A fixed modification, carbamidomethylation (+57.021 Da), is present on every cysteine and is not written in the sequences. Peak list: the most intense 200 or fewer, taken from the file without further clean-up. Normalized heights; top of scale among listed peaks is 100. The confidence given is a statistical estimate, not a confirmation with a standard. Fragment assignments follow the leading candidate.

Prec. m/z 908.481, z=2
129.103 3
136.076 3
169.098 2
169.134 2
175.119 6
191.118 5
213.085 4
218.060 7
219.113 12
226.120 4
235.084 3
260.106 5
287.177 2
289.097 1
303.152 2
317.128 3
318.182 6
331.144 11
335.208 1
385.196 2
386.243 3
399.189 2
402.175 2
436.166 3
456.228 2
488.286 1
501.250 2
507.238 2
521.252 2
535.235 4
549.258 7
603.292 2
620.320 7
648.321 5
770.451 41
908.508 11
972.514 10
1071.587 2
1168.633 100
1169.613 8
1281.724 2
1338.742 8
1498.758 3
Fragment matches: 175.12 -> y1 | 770.45 -> y8 | 972.51 -> y10 | 1071.59 -> y11 | 1168.63 -> y12 | 1281.72 -> y13 | 1338.74 -> y14 | 1498.76 -> y15 | 219.11 -> b2 | 318.18 -> b3 | 535.24 -> b5 | 648.32 -> b6 | 191.12 -> a2 | 507.24 -> a5 | 620.32 -> a6 | 169.10 -> internal PA | 218.06 -> internal CG | 260.11 -> internal VC | 317.13 -> internal VCG | 331.14 -> internal CGL | 399.19 -> internal PVSD
Candidate sequences:
* AFVCGLPVSDPAAVSVAR 90%
Share of listed intensity explained: 78%
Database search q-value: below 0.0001
Measured neutral mass: 1814.947 Da
Order not fixed by the main ion series: A1-F2, S9-D10, P11-A17

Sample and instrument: The sample was prepared from Microbacterium sp. Protease for the digest: trypsin. Spectra from Q Exactive HF.